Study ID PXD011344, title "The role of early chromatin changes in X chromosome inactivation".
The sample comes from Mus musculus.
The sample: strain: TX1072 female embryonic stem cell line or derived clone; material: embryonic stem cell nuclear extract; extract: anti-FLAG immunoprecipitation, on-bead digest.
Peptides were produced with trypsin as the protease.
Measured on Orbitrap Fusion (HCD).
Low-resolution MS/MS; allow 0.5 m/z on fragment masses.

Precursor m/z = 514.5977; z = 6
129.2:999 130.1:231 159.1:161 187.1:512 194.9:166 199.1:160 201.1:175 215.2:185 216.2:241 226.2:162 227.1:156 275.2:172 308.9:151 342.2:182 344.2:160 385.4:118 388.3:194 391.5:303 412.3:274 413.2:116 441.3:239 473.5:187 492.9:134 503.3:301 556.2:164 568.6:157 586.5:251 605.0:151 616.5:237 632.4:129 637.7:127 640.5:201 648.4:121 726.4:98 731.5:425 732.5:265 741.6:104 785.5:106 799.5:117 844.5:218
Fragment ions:
503.3 → y4+
201.1 → b2+ +LS
640.5 → b5+ +YFE
129.2 → y1-H2O+
726.4 → y6-H2O+
Candidate sequences:
* LSYFEPIDITAEEEQEEVESLKSIRK [0.25]
* something unlisted [0.75]
Observed mass: 3081.543 Da